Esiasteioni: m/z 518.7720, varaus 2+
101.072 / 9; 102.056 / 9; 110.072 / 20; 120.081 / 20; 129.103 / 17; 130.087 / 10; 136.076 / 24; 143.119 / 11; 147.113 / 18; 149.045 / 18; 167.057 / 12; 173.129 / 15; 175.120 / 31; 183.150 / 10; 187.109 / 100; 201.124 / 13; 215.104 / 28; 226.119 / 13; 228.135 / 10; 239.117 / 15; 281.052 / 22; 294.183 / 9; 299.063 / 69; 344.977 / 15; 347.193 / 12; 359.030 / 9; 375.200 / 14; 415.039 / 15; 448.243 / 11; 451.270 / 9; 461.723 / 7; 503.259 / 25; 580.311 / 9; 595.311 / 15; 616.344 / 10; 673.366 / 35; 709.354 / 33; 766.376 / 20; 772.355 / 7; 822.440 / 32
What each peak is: 147.113 -> y1+ | 347.193 -> y3+ | 448.243 -> y4+ | 595.311 -> y5+ | 709.354 -> y6+ | 822.440 -> y7+ | 215.104 -> b2+ | 129.103 -> y1-H2O+ | 130.087 -> y1-NH3+ | 187.109 -> a2+ | 102.056 -> immonium E | 120.081 -> immonium F
Likeliest peptide: DVINFTAEK (99%)
Modifications: none; Mass error: +5.6 ppm; Bonds covered: 6 of 8; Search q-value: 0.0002; Source protein: Molybdopterin synthase catalytic subunit (MOCS2, O96007); Location: 45-53; Species: Homo sapiens; Neutral mass: 1035.529 Da; Order not fixed by the main ion series: D1-V2, A7-E8
Probable second peptide in the scan: HTLVEADIGIQAER, charge 3, m/z 517.94; its peaks: 175.120 -> y1+ | 239.117 -> b2+ | 375.200 -> y3+ | 451.270 -> b4+ | 503.259 -> y4+ | 580.311 -> b5+ | 616.344 -> y5+ | 673.366 -> y6+ | 766.376 -> b7+

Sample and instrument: The analysed material came from Homo sapiens. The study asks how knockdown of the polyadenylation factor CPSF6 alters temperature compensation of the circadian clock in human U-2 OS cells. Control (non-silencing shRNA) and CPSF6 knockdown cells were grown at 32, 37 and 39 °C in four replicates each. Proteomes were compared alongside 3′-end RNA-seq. Sample conditions: strain: U-2 OS; material: cells. The enzyme used for digestion was trypsin. These are HCD spectra acquired on Q Exactive HF.